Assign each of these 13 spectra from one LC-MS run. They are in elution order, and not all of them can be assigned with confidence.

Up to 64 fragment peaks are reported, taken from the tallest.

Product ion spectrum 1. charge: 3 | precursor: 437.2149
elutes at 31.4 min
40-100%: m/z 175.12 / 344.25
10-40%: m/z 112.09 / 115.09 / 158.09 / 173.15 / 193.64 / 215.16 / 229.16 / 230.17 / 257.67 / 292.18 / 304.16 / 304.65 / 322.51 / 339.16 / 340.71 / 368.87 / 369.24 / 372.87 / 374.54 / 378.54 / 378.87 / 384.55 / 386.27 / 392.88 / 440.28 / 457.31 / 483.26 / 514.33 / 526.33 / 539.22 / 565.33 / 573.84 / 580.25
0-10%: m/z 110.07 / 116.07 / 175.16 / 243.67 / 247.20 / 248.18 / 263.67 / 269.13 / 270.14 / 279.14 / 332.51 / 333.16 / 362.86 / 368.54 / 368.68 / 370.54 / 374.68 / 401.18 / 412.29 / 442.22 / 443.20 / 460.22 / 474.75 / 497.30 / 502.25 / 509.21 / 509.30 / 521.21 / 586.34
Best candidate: no confident match
Neutral mass: 1308.623 Da

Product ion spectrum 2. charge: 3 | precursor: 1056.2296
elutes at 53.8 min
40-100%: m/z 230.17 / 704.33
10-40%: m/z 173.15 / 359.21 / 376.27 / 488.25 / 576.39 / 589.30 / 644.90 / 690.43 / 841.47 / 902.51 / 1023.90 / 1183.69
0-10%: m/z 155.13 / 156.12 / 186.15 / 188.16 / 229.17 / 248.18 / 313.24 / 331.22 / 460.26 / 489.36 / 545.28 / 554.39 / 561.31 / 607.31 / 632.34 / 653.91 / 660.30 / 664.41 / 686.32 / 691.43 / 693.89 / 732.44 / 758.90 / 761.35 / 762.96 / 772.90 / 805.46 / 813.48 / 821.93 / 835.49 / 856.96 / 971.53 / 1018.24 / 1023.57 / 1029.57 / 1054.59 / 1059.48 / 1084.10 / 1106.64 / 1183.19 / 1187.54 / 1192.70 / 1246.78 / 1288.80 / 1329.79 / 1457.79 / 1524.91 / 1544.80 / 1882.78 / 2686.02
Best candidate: (tmt)-EETN(deam)GPSNQK(tmt)PVK(tmt)S(ph)PDNSIK(tmt)
Probability correct: 0.90
Protein match: REST corepressor 1 (RCOR1, Q9UKL0)
Neutral mass: 3165.667 Da
Marked peaks:
- 230.17: whole tag
- 331.22: a1+
- 359.21: b1+
- 376.27: y1+
- 460.26: a2+
- 488.25: b2+
- 489.36: y2+
- 554.39: int. K(tmt)PV
- 561.31: a3+
- 576.39: y3+
- 589.30: b3+
- 686.32: b4-H2O+
- 690.43: y4+
- 704.33: b4+
- 761.35: b5+
- 762.96: y10-H3PO4++
- 772.90: b10++
- 805.46: y5+
- 902.51: y6+
- 971.53: y7-H3PO4+
- 1023.57: precursor-H3PO4+++
- 1023.90: precursor-H3PO4+++ 13C
- 1059.48: b8+
- 1084.10: b14-H3PO4++
- 1183.19: y16-H3PO4++
- 1183.69: y16-H3PO4++ 13C
- 1187.54: b9+
- 1524.91: y10-H3PO4+
- 1544.80: b10+

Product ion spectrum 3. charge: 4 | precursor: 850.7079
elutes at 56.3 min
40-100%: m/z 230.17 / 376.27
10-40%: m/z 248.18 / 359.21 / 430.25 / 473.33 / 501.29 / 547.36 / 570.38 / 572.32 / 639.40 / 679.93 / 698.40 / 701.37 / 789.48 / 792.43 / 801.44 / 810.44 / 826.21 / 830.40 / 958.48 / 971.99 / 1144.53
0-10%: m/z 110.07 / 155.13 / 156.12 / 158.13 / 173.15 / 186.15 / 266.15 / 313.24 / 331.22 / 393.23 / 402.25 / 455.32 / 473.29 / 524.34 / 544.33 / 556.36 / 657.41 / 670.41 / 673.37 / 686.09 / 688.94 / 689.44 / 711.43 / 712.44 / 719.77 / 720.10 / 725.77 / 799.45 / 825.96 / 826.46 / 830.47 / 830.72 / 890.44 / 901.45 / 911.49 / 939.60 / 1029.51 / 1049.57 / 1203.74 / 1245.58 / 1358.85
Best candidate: (tmt)-EAAAQ(deam)EAGADT(ph)PGK(tmt)GEPPAPK(tmt)SPPK(tmt) as its M+1 isotope
Probability correct: 0.90
Protein match: Formin-like protein 1 (FMNL1, O95466)
Neutral mass: 3398.802 Da (M+1 peak)
Marked peaks:
- 230.17: whole tag
- 266.15: int. PPA
- 331.22: a1+
- 359.21: b1+
- 376.27: y1+
- 402.25: a2+
- 430.25: b2+
- 455.32: y2-H2O+
- 473.29: a3+
- 473.33: y2+
- 501.29: b3+
- 544.33: a4+
- 547.36: y6-H2O++
- 556.36: y6++
- 570.38: y3+
- 572.32: b4+
- 639.40: y4-H2O+
- 657.41: y4+
- 673.37: a5+
- 679.93: y9-H2O++
- 688.94: y9++
- 689.44: y9++ 13C
- 698.40: int. PGK(tmt)GE
- 701.37: b5+
- 825.96: precursor-H3PO4++++
- 826.21: precursor-H3PO4++++ 13C
- 826.46: precursor-H3PO4++++ 13C2
- 830.40: b6+
- 901.45: b7+
- 1029.51: b9+
- 1144.53: b10+
- 1358.85: y9-H2O+

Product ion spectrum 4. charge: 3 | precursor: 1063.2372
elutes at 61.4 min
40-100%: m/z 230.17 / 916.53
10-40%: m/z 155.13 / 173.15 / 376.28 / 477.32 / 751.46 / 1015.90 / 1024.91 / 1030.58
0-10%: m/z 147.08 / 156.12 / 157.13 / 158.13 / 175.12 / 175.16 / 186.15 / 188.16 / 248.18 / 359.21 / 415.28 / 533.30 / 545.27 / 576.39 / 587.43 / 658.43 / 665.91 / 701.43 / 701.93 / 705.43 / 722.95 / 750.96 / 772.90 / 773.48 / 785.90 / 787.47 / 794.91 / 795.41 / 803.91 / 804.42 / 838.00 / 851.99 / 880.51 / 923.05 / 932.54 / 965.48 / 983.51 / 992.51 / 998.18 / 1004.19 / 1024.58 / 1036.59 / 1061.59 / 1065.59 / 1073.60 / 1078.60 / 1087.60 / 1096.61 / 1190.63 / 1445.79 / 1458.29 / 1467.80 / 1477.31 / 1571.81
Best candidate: (tmt)-ESK(tmt)EEETS(ph)IDVAGK(tmt)PNEVTK(tmt) as its M+1 isotope
Probability correct: 0.55
Could also be: (tmt)-ESK(tmt)EEET(ph)SIDVAGK(tmt)PNEVTK(tmt) as its M+1 isotope (0.45)
The peaks do not settle the modification site.
Protein match: Monocarboxylate transporter 1 (SLC16A1, P53985)
Neutral mass: 3186.690 Da (M+1 peak)
Marked peaks for the leading candidate:
- 230.17: whole tag
- 359.21: b1+
- 376.28: y1+
- 477.32: y2+
- 576.39: y3+
- 665.91: y8++
- 701.43: y9++
- 701.93: y9++ 13C
- 705.43: y4+
- 750.96: y10++
- 751.46: y10++ 13C
- 794.91: b10-H3PO4++
- 795.41: b10-H3PO4++ 13C
- 916.53: y6+
- 932.54: b4+
- 1061.59: b5+
- 1190.63: b6+

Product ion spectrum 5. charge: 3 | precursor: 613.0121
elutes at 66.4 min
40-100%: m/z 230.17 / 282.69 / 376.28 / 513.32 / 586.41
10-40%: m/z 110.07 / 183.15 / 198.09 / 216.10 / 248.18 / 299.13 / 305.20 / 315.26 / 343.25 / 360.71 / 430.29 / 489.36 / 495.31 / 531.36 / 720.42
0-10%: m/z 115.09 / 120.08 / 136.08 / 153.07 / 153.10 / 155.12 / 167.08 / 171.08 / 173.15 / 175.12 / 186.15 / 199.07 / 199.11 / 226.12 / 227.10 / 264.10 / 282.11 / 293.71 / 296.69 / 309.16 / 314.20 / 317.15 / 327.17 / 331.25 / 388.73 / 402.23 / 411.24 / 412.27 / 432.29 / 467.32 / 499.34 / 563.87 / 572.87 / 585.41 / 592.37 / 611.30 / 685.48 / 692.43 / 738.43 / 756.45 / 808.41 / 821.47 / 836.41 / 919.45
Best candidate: (tmt)-IST(ph)PQTNTVPIK(tmt)
Probability correct: 0.98
Protein match: WW domain-containing adapter protein with coiled-coil (WAC, Q9BTA9)
Neutral mass: 1836.014 Da
Marked peaks:
- 198.09: int. TN-H2O
- 216.10: int. TN
- 226.12: int. PQ
- 230.17: whole tag
- 293.71: y3++
- 299.13: int. TNT-H2O
- 309.16: int. PQT-H2O
- 315.26: a1+
- 317.15: int. TNT
- 327.17: int. PQT
- 343.25: b1+
- 376.28: y1+
- 412.27: b2-H2O+
- 430.29: b2+
- 489.36: y2+
- 513.32: b3-H3PO4+
- 586.41: y3+
- 611.30: b3+
- 685.48: y4+
- 738.43: b5-H3PO4+
- 808.41: a5+
- 836.41: b5+
- 919.45: b6-H2O+

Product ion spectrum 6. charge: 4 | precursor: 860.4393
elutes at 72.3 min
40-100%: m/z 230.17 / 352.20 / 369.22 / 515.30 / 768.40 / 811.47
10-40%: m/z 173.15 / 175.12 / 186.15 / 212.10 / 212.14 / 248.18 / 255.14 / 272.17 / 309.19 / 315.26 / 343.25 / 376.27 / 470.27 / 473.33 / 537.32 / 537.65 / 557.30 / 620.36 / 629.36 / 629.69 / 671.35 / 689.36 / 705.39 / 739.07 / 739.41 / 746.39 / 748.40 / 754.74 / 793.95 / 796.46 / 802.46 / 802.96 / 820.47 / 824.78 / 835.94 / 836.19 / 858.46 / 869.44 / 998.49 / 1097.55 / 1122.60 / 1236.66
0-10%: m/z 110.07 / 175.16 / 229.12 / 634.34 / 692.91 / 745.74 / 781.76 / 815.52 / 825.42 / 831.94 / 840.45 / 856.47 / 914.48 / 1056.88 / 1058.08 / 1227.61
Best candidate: (tmt)-LGDSSGPALK(tmt)RS(ph)FEVEEVETPNSTPPR as its M+1 isotope
Probability correct: 0.99
Protein match: Septin-9 (SEPTIN9, Q9UHD8)
Neutral mass: 3437.728 Da (M+1 peak)
Marked peaks:
- 175.12: y1+
- 212.10: int. PN
- 229.12: int. EV
- 230.17: whole tag
- 255.14: y2-NH3+
- 272.17: y2+
- 315.26: a1+
- 343.25: b1+
- 352.20: y3-NH3+
- 369.22: y3+
- 470.27: y4+
- 515.30: b3+
- 557.30: y5+
- 671.35: y6+
- 689.36: b5+
- 692.91: b10++
- 746.39: b6+
- 768.40: y7+
- 825.42: b7-H2O+
- 869.44: y8+
- 914.48: b8+
- 998.49: y9+
- 1097.55: y10+

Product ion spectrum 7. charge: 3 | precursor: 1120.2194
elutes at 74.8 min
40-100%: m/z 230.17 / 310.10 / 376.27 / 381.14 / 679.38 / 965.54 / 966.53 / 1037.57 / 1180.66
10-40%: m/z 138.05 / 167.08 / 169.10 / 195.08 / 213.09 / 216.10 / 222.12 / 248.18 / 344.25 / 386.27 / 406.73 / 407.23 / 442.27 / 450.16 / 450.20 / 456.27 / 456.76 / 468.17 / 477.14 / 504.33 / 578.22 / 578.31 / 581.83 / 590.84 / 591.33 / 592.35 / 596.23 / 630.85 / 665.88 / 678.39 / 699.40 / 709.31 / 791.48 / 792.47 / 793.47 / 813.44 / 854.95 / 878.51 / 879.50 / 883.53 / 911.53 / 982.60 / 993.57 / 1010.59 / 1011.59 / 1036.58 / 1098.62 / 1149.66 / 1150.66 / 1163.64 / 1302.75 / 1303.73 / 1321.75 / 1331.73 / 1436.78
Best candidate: (tmt)-RTPNNVVST(ph)PAPS(ph)PDASQLASSLSSQK(tmt) as its M+1 isotope
Probability correct: 0.60
Could also be: (tmt)-RTPNNVVST(ph)PAPSPDAS(ph)QLASSLSSQK(tmt) as its M+1 isotope (0.20); (tmt)-RTPNNVVS(ph)TPAPS(ph)PDASQLASSLSSQK(tmt) as its M+1 isotope (0.10)
The peaks do not settle the modification site.
Protein match: LIM domain only protein 7 (LMO7, Q8WWI1)
Neutral mass: 3357.636 Da (M+1 peak)
Marked peaks for the leading candidate:
- 230.17: whole tag
- 376.27: y1+
- 386.27: b1+
- 406.73: b5++
- 456.27: b6++
- 477.14: int. PS(ph)PD
- 504.33: y2+
- 590.84: b9-H3PO4++
- 630.85: y10-NH3++
- 678.39: y4+
- 791.48: y5+
- 878.51: y6+
- 883.53: a6+
- 911.53: b6+
- 965.54: y7+
- 982.60: a7+
- 993.57: b7-NH3+
- 1010.59: b7+
- 1011.59: b7+ 13C
- 1036.58: y8+
- 1149.66: y9+
- 1150.66: y9+ 13C
- 1180.66: b9-H3PO4+

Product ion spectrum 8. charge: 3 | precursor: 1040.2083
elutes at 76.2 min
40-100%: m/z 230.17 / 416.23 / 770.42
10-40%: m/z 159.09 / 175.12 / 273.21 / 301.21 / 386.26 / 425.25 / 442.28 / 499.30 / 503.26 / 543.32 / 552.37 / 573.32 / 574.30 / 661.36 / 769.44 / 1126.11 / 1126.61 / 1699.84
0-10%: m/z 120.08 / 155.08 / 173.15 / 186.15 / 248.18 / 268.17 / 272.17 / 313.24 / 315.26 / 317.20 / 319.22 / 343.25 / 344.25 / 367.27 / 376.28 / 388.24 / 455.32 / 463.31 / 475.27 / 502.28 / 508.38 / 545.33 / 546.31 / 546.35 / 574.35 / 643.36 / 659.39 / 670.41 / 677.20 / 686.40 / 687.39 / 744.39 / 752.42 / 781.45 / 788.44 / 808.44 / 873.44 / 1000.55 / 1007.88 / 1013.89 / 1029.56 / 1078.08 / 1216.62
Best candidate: (tmt)-AN(deam)SALTPPK(tmt)PES(ph)GLTLQESNTPGLR as its M+1 isotope
Probability correct: 0.90
Protein match: Specifically androgen-regulated gene protein (SARG, Q9BW04)
Neutral mass: 3117.603 Da (M+1 peak)
Marked peaks:
- 175.12: y1+
- 230.17: whole tag
- 268.17: int. PGL
- 273.21: a1+
- 301.21: b1+
- 388.24: a2+
- 416.23: b2+
- 425.25: y4-NH3+
- 442.28: y4+
- 475.27: a3+
- 503.26: b3+
- 543.32: y5+
- 546.31: a4+
- 552.37: int. PPK(tmt)
- 574.30: b4+
- 659.39: a5+
- 670.41: b9++
- 687.39: b5+
- 744.39: y7+
- 770.42: b6-H2O+
- 788.44: b6+
- 873.44: y8+

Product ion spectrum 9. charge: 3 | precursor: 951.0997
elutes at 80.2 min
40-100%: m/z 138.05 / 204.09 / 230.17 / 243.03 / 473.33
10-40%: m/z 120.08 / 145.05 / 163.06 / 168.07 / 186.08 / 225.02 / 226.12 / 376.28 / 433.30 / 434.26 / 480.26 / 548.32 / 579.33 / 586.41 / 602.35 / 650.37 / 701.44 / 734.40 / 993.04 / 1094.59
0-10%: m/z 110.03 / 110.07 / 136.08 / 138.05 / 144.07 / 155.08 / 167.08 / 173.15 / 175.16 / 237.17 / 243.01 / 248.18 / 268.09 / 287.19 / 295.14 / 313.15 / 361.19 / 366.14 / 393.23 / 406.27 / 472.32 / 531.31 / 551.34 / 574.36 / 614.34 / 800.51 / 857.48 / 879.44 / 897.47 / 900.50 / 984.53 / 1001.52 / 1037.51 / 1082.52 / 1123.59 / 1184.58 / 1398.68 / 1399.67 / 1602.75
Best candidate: (tmt)-GFPAPSQSST(ph)SDEEPGAYWN(deam)GK(tmt)
Probability correct: 0.70
Neutral mass: 2850.277 Da
Marked peaks:
- 120.08: immonium F
- 136.08: immonium Y
- 226.12: int. PGA
- 230.17: whole tag
- 287.19: b1+
- 295.14: int. PSQ-H2O
- 313.15: int. PSQ
- 376.28: y1+
- 406.27: a2+
- 433.30: y2+
- 434.26: b2+
- 531.31: b3+
- 548.32: y3+
- 574.36: a4+
- 602.35: b4+
- 734.40: y4+
- 897.47: y5+
- 1001.52: b8+

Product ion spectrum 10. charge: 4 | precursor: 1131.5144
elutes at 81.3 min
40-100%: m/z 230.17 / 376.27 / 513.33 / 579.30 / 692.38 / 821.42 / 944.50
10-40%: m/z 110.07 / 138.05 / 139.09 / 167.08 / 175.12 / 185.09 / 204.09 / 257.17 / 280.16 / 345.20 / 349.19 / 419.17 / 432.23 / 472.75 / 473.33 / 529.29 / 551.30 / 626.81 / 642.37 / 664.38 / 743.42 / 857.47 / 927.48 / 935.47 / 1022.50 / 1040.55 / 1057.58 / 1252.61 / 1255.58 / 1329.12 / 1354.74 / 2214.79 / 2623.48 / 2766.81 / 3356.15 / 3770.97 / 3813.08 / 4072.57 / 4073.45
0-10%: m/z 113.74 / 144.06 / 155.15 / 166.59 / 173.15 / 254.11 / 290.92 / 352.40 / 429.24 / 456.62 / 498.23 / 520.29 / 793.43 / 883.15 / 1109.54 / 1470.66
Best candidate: (tmt)-DSFIENSSSNC(cam)TS(ph)GS(ph)SK(tmt)PNS(ph)PSISPSILSNTEHK(tmt)
Probability correct: 0.15
Could also be: (tmt)-DSFIENSSSNC(cam)TS(ph)GS(ph)SK(tmt)PNSPSIS(ph)PSILSNTEHK(tmt) (0.15); (tmt)-DSFIENSSSNC(cam)T(ph)S(ph)GSSK(tmt)PNS(ph)PSISPSILSNTEHK(tmt) (0.10); (tmt)-DSFIENSSSNC(cam)T(ph)S(ph)GSSK(tmt)PNSPSIS(ph)PSILSNTEHK(tmt) (0.10)
The peaks do not settle the modification site.
Neutral mass: 4522.028 Da
Marked peaks for the leading candidate:
- 110.07: immonium H
- 167.08: int. PS-H2O
- 185.09: int. PS
- 230.17: whole tag
- 257.17: y2++
- 345.20: b1+
- 376.27: y1+
- 429.24: y5++
- 432.23: b2+
- 472.75: y6++
- 513.33: y2+
- 520.29: y7-H2O++
- 529.29: y7++
- 551.30: a3+
- 579.30: b3+
- 642.37: y3+
- 664.38: a4+
- 692.38: b4+
- 743.42: y4+
- 793.43: a5+
- 821.42: b5+
- 857.47: y5+
- 927.48: y6-NH3+
- 935.47: b6+
- 944.50: y6+
- 1022.50: b7+
- 1040.55: y7-NH3+
- 1057.58: y7+
- 1109.54: b8+
- 1354.74: y10+

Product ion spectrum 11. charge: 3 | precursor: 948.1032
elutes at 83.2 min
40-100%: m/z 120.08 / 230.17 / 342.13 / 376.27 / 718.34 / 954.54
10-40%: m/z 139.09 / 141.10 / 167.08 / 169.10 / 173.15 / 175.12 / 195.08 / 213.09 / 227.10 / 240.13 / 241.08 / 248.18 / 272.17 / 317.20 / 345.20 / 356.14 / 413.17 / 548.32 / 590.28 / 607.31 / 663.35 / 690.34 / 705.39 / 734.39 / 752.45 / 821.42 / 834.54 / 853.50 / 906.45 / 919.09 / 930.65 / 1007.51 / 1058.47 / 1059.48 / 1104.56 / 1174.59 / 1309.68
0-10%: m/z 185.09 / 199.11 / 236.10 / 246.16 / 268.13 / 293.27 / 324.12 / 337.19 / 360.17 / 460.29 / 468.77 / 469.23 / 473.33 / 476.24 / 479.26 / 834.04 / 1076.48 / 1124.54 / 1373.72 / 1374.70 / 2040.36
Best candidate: (tmt)-DMNQPSSSFFSIS(ph)PTSNSSATIAR as its M+1 isotope
Probability correct: 0.85
Could also be: (tmt)-DMNQPSSSFFS(ph)ISPTSNSSATIAR as its M+1 isotope (0.10)
The peaks do not settle the modification site.
Protein match: Double-stranded RNA-binding protein Staufen homolog 2 (STAU2, Q9NUL3)
Neutral mass: 2841.288 Da (M+1 peak)
Marked peaks for the leading candidate:
- 120.08: immonium F
- 175.12: y1+
- 230.17: whole tag
- 246.16: y2+
- 317.20: a1+
- 345.20: b1+
- 460.29: y4+
- 476.24: b2+
- 590.28: b3+
- 690.34: a4+
- 705.39: y7+
- 718.34: b4+
- 1007.51: y10+
- 1058.47: b8-H2O+
- 1059.48: b8-H2O+ 13C
- 1076.48: b8+
- 1104.56: y11+

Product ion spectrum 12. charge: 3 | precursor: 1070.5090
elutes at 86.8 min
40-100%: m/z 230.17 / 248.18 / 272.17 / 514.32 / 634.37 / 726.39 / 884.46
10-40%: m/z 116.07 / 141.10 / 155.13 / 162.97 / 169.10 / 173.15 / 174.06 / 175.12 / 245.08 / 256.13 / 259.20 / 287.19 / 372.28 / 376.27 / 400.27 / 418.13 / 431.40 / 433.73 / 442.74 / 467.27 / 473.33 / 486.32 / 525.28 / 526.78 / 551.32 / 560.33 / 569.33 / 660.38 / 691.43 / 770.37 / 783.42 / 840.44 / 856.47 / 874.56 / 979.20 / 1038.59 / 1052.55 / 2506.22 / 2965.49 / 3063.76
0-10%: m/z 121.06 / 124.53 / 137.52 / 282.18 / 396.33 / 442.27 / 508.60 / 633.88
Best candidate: (tmt)-GLNPDGTPALS(ph)TLGGFS(ph)PASK(tmt)PSS(ph)PR
Probability correct: 0.35
Could also be: (tmt)-GLNPDGTPALST(ph)LGGFS(ph)PASK(tmt)PSS(ph)PR (0.30); (tmt)-GLNPDGTPALS(ph)T(ph)LGGFSPASK(tmt)PSS(ph)PR (0.10)
The peaks do not settle the modification site.
Neutral mass: 3208.505 Da
Marked peaks for the leading candidate:
- 141.10: int. PA-CO
- 169.10: int. PA
- 175.12: y1+
- 230.17: whole tag
- 256.13: int. GTP
- 259.20: a1+
- 272.17: y2+
- 282.18: int. PAL
- 287.19: b1+
- 372.28: a2+
- 400.27: b2+
- 486.32: a3+
- 514.32: b3+
- 525.28: y5-H3PO4+
- 569.33: y9-H3PO4++
- 726.39: b5+
- 783.42: b6+
- 856.47: a7+
- 884.46: b7+
- 1052.55: b9+

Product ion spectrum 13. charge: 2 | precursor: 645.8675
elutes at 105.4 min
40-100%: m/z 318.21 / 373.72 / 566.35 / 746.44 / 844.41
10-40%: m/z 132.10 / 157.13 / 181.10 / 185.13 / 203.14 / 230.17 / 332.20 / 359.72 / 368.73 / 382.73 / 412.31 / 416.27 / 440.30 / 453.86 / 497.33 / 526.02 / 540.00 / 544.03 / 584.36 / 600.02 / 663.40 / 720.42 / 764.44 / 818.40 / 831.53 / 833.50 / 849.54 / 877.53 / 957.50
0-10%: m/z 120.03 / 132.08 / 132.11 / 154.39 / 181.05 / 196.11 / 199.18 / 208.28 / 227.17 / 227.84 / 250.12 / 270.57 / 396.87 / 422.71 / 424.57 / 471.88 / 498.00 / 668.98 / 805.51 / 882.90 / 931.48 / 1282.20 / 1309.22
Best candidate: (tmt)-PLGS(ph)PTLLAL
Probability correct: 0.98
Protein match: Fos-related antigen 1 (FOSL1, P15407)
Neutral mass: 1289.720 Da
Marked peaks:
- 132.10: y1+
- 185.13: y2-H2O+
- 203.14: y2+
- 230.17: whole tag
- 412.31: a2+
- 440.30: b2+
- 497.33: b3+
- 566.35: b4-H3PO4+
- 663.40: b5-H3PO4+
- 764.44: b6-H3PO4+
- 844.41: b6-H2O+
- 877.53: b7-H3PO4+
- 957.50: b7-H2O+

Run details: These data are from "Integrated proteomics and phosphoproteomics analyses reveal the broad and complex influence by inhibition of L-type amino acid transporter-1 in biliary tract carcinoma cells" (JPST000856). The sample was obtained from Homo sapiens. Recorded for this sample: strain: HuCCT1; material: biliary tract cancer cells; extract: IMAC phosphopeptide enrichment. Digestion was done with trypsin. The spectra were recorded on Q Exactive.